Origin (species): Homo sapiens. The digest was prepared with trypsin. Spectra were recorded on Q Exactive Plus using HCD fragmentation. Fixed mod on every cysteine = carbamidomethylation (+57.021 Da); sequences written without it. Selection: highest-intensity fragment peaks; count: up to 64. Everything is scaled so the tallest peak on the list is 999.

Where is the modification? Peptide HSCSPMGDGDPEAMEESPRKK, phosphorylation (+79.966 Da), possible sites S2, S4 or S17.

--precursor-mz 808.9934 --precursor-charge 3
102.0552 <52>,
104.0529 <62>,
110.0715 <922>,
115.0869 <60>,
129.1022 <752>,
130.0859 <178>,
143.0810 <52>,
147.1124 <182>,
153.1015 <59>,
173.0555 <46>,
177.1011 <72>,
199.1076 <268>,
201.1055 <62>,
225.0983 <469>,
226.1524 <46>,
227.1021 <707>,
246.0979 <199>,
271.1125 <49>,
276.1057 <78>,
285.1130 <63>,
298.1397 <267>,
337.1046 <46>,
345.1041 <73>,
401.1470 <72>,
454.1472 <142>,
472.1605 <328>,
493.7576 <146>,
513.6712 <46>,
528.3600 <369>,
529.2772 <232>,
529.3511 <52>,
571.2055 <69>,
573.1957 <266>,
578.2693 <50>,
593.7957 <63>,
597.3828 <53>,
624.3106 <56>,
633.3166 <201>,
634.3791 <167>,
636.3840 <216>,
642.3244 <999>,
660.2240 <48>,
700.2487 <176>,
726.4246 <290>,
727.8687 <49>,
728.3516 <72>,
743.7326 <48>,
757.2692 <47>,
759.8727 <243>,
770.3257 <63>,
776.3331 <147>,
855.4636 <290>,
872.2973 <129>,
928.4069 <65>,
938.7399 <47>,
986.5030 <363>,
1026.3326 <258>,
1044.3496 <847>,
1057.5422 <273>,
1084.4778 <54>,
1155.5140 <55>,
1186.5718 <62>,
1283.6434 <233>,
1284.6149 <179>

Agreement with b4 at 472.1605, b6 at 700.2487 and b10 at 1044.3496 is found for S17 but not for S4. Looking at b2 at 225.0983, b4 at 472.1605 and b10 at 1044.3496, the match is with S17, not with S2. Modification site S17, peptide HSCSPMGDGDPEAMEES(ph)PRKK.

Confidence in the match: 0.99
Fragment ions: immonium E = 102.06 | immonium M = 104.05 | immonium H = 110.07 | y1-H2O = 129.10 | y1-NH3 = 130.09 | y1 = 147.11 | GD internal = 173.06 | PE-CO internal = 199.11 | b2 = 225.10 | PE internal = 227.10 | b5-H2O(2+) = 276.11 | b5(2+) = 285.11 | PEA internal = 298.14 | GDGD internal = 345.10 | PMGD internal = 401.15 | b4-H2O = 454.15 | b4 = 472.16 | y8-H3PO4(2+) = 493.76 | b10-H2O(2+) = 513.67 | y4 = 528.36 | y9-H3PO4(2+) = 529.28 | b11(2+) = 571.21 | PMGDGD internal = 573.20 | y9(2+) = 578.27 | y10-H3PO4(2+) = 593.80 | y5-H3PO4 = 597.38 | y11-H3PO4(2+) = 642.32 | b6 = 700.25 | y6-H3PO4 = 726.42 | y13-H3PO4(2+) = 728.35 | b7 = 757.27 | precursor-H3PO4(3+) = 776.33 | y7-H3PO4 = 855.46 | b8 = 872.30 | y17-H3PO4(2+) = 928.41 | y8-H3PO4 = 986.50 | b10-H2O = 1026.33 | b10 = 1044.35 | y9-H3PO4 = 1057.54 | y8 = 1084.48 | y9 = 1155.51 | y10-H3PO4 = 1186.57 | y11-H3PO4 = 1283.64